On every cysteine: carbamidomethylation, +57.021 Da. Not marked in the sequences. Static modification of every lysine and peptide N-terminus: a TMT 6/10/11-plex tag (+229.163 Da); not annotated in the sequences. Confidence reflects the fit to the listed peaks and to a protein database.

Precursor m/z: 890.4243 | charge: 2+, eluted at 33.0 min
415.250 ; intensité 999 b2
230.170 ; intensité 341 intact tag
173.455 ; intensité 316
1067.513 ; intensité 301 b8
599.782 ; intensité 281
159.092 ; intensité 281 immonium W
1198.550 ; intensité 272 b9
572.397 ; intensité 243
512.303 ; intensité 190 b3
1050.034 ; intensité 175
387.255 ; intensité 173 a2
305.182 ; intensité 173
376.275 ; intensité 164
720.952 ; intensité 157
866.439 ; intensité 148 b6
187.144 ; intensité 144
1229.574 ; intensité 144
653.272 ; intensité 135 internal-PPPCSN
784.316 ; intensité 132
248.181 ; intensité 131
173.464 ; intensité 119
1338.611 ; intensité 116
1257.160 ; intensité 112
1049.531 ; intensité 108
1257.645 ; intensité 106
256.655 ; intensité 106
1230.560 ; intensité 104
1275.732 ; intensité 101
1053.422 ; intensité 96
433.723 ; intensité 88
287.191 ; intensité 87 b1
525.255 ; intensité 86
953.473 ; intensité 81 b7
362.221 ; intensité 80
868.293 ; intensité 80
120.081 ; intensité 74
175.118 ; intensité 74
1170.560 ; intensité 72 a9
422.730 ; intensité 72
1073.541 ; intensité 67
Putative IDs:
1. GQPPPCSNMWTLY, secure
Mods: only the fixed ones | Calculated monoisotopic mass: 1778.8323 Da | Precursor mass error: +1.0 ppm | Matched intensity: 46% | Cleavages seen: 7 of 12 | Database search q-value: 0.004 | Source protein: Isoform 3 of Calcium-binding tyrosine phosphorylation-regulated protein (CABYR, O75952-3) | Position in protein: 188-200 | Neutral mass: 1778.834 Da | Specificity: one end was not made by the enzyme | Residues whose order the peaks leave open: P4-C6, W10-Y13

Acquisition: Sample species: Homo sapiens. The sample: material: sperm from semen; clinical group: normal. Peptides were generated by digestion with trypsin. For these measurements the instrument was Orbitrap Fusion and fragmentation was done by HCD.